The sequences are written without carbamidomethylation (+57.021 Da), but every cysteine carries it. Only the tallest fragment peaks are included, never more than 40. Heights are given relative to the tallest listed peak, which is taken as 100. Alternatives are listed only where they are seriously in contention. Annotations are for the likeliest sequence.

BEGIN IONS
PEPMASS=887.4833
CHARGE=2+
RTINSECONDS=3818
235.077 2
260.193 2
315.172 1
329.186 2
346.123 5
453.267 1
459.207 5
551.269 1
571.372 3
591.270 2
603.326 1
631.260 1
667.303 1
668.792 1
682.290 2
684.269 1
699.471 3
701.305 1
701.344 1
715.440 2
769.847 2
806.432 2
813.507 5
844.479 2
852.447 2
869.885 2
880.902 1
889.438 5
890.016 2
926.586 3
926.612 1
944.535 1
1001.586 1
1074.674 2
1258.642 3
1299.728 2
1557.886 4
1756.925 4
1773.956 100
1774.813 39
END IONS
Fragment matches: 260.193 = y(2); 571.372 = y(5); 699.471 = y(6); 813.507 = y(7); 926.612 = y(8); 1557.886 = y(13); 346.123 = b(3); 459.207 = b(4); 701.305 = b(6); 701.344 = b(12)(2+); 684.269 = b(6)-NH3; 1773.956 = precursor
Plausible peptides: {"SEEINQFLNKPTLLK": "90%"}
Chemical formula: C80H132N20O25 | Monoisotopic mass: 1772.9672 Da | Error: -8.6 ppm | Explained intensity: 59% | Bond coverage: 10 of 14 | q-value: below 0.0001 | Protein: Golgin B1 (GOLGB1, A0AAA9SMB5) | Species: Bos taurus | Observed mass: 1772.952 Da | Stretches of unproven order: S1-E2, N5-Q6, P11-T12, L14-K15

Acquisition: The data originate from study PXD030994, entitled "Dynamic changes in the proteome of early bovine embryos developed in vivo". The origin of the sample is Bos taurus. Protein digestion was performed with trypsin. Analysis was carried out on timsTOF Pro.